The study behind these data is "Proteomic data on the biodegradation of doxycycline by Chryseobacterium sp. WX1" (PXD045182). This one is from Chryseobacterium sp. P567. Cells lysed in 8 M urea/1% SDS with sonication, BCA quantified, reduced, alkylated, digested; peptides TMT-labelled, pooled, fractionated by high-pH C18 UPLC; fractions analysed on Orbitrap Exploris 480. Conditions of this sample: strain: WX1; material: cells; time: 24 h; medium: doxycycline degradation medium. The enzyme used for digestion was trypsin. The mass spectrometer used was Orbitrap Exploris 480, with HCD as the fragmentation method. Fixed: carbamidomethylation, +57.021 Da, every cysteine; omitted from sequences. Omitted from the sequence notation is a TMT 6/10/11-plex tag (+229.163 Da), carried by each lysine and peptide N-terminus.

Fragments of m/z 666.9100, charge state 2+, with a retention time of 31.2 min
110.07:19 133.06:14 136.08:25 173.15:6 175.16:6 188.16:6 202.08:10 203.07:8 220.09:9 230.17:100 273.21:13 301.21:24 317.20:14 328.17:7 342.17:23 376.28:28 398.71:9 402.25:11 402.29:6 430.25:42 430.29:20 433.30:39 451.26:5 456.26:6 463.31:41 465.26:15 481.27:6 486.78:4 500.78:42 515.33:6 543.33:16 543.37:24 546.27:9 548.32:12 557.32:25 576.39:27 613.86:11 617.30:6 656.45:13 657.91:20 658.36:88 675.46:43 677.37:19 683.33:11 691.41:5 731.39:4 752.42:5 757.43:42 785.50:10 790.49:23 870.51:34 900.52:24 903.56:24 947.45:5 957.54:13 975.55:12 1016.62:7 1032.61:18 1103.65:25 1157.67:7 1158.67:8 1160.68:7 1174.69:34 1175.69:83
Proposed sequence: SLLIEDGK
Probability: 0.99
Chemical formula: C54[13C]8H107N11[15N]2O18; Theoretical neutral mass: 1331.8066 Da; Error: -0.9 ppm; Backbone bonds with an ion: 7 of 7; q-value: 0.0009; Neutral mass: 1331.805 Da; Residues the ladder does not order: none
Marked peaks:
230.17	whole tag
317.20	b1
376.28	y1
402.29	a2
430.29	b2
433.30	y2
543.37	b3
548.32	y3
656.45	b4
657.91	precursor-18^2+
677.37	y4
785.50	b5
900.52	b6
957.54	b7
1016.62	y7